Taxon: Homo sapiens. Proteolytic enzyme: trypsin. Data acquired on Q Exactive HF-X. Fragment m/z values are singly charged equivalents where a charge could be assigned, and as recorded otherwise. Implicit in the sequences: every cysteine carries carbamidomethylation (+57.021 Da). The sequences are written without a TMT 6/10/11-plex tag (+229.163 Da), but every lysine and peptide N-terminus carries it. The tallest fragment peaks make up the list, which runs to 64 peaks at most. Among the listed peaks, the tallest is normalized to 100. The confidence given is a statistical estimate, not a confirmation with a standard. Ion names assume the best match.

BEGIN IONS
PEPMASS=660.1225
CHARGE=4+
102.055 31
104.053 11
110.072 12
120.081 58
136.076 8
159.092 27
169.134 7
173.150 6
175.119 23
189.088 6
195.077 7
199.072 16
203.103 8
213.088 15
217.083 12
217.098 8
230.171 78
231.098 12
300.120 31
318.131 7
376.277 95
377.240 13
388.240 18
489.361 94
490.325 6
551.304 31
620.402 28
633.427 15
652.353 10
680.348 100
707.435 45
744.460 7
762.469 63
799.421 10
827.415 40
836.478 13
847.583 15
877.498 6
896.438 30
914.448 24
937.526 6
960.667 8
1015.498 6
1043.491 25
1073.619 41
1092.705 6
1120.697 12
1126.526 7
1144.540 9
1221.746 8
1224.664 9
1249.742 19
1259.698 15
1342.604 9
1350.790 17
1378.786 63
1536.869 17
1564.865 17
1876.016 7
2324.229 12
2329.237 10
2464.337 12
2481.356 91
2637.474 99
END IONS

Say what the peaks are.
p 2637.474, cleaved tag 230.171, b7 1378.786, y4 762.469, imm F 120.081, y7 1073.619, imm E 102.055, imm W 159.092, y1 175.119, b6 1249.742, a7 1350.790, a8 1536.869, b8 1564.865, y8 1259.698, b3 847.583, y3 633.427, b1 377.240, b5 1120.697, a6 1221.746, b4 960.667, y4-H2O 744.460, b11 1876.016, a5 1092.705, b2 490.325, y5 877.498

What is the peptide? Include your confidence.
FLKLCEEWPVDETKR
How sure: 0.99

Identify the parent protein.
Ubiquinol-cytochrome c reductase complex assembly factor 2 (UQCC2, Q9BRT2), residues 9 to 23.

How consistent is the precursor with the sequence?
The theoretical m/z is 660.1224, which gives an error of +0.2 ppm.

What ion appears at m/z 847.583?
Peak at m/z 847.583, assigned b3: the first 3 residues (FLK), charge 1+.

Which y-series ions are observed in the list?
y1, y3, y4, y5, y7 and y8.